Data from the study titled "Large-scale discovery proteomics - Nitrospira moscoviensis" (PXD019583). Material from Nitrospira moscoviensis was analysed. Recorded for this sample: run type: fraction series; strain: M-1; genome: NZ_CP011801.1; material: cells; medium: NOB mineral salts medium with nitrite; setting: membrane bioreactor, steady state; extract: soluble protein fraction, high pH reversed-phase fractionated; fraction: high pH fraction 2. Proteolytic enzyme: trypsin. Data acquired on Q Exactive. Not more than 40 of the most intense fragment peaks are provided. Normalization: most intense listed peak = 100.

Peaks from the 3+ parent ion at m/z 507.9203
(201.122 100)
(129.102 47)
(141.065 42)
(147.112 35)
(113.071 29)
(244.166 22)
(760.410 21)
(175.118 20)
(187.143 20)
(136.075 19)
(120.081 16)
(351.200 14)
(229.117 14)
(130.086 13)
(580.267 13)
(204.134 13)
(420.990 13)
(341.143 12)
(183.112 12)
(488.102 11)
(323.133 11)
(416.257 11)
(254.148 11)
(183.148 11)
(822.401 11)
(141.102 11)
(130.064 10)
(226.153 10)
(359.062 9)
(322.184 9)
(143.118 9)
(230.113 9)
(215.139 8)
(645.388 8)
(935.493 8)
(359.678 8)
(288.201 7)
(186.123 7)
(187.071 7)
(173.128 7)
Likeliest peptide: DLETQINKGGDFGK (confidence 99%)
Matched intensity: 43%
Backbone bonds with an ion: 7 of 13
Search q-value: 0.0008
Taxon: Nitrospira moscoviensis
Precursor neutral mass: 1520.739 Da
Peak annotations: 120.081 imm(F), 129.102 y(1)-H2O, 130.086 y(1)-NH3, 147.112 y(1), 186.123 y(2)-H2O, 201.122 a(2), 204.134 y(2), 229.117 b(2), 351.200 y(3), 580.267 y(6), 822.401 y(8), 935.493 y(9)